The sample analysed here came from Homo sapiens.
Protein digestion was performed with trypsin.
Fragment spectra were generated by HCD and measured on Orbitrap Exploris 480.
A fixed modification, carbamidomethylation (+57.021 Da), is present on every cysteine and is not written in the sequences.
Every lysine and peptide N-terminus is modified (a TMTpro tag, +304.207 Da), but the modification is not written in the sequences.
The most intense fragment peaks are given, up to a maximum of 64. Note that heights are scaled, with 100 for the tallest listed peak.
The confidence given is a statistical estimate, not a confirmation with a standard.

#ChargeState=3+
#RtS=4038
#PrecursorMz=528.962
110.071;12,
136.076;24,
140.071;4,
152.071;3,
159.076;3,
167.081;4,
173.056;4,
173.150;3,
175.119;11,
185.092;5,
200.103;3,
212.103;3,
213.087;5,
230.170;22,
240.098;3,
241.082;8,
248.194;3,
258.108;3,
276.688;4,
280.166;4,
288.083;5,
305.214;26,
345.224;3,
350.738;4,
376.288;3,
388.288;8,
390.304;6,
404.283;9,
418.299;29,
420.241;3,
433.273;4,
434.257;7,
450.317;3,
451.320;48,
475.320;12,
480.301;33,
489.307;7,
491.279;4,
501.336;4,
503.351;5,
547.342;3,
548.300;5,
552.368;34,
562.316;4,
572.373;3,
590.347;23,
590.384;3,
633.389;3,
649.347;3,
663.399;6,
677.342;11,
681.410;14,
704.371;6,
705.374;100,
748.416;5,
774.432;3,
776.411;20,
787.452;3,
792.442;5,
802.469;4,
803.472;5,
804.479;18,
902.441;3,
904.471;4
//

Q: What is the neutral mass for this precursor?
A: Subtract 1.00728 from the m/z and multiply the result by 3: 1583.864 Da.

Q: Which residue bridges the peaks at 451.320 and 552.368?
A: The step is 101.048; threonine (T) has residue mass 101.048 and matches it.

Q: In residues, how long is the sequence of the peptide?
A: Its length is 9 residues.

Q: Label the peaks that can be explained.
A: 451.320 is y1; 552.368 is y2; 276.688 is y2(2+); 681.410 is y3; 418.299 is b1; 475.320 is b2; 590.347 is b3; 705.374 is b4; 776.411 is b5; 904.471 is b6; 663.399 is y3-H2O; 792.442 is y4-NH3; 390.304 is a1; 748.416 is a5; 173.056 is GD internal; 200.103 is AQ internal; 240.098 is QE-H2O internal; 258.108 is QE internal; 288.083 is GDD internal; 305.214 is tag ion

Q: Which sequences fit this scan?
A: LGDDAQETK [confident]

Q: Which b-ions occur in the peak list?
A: b1, b2, b3, b4, b5 and b6.

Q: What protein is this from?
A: SEC14 domain and spectrin repeat-containing protein 1 (SESTD1, Q86VW0), residues 527 to 535.

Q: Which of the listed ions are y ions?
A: y1, y2 and y3.

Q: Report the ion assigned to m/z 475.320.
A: That peak, m/z 475.320, is b2: the first 2 residues (LG), charge 1+.